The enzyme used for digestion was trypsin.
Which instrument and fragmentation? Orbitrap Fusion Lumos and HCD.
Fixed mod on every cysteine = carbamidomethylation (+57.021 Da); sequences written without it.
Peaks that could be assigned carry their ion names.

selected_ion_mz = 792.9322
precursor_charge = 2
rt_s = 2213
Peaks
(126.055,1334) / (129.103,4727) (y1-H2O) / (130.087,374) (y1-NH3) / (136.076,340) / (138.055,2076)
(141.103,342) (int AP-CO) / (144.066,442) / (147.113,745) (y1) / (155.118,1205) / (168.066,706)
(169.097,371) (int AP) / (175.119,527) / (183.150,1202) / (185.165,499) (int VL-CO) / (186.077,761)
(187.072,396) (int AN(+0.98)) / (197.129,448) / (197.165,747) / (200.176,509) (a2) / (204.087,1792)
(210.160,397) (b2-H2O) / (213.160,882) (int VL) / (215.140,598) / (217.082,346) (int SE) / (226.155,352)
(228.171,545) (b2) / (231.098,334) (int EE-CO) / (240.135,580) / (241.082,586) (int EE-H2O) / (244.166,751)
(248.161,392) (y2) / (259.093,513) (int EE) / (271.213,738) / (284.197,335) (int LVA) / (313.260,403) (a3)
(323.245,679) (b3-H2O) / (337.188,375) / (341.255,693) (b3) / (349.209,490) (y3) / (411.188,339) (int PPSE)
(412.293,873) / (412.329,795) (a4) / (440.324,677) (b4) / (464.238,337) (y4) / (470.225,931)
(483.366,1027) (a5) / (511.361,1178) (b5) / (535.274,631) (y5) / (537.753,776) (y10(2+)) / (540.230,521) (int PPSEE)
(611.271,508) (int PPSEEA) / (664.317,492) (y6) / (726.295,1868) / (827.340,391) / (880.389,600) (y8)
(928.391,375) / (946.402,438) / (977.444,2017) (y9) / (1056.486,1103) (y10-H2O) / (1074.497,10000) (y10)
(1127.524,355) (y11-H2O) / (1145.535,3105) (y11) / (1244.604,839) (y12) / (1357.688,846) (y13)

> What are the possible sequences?
KVLVAPPSEEAN(+0.98)TTK (prob. 98%)

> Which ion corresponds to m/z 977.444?
Peak m/z 977.444 -> y9: the last 9 residues (PSEEANTTK), charge 1+.

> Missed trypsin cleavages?
1 found, after K1.

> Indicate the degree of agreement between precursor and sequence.
The m/z calculates to 792.9276, so the error is +5.8 ppm.